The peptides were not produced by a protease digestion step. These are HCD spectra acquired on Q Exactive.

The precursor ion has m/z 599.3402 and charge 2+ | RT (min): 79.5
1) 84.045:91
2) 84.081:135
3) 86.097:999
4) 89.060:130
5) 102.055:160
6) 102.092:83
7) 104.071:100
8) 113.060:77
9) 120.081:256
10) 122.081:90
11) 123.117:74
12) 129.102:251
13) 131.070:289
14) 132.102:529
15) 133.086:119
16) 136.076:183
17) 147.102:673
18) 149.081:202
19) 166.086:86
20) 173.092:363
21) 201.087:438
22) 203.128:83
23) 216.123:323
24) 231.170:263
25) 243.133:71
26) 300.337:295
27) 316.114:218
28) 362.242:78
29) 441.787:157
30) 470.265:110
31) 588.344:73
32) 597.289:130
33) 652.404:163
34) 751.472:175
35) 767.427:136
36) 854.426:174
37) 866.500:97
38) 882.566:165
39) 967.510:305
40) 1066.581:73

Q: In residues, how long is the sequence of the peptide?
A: Residue count: 11.

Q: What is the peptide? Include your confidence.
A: AEDPALKEIVL (confidence 0.99)

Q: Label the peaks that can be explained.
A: L/I immonium (86.097) | y1 (132.102) | b2 (201.087) | a2 (173.092) | b9 (967.510) | y2 (231.170) | b3 (316.114) | b8 (854.426) | y8 (882.566) | int(PALKEI) (652.404) | E immonium (102.055) | y8^2 (441.787) | K-NH3 immonium (84.081) | b6 (597.289) | E-H2O immonium (84.045) | b10 (1066.581) | int(EI) (243.133)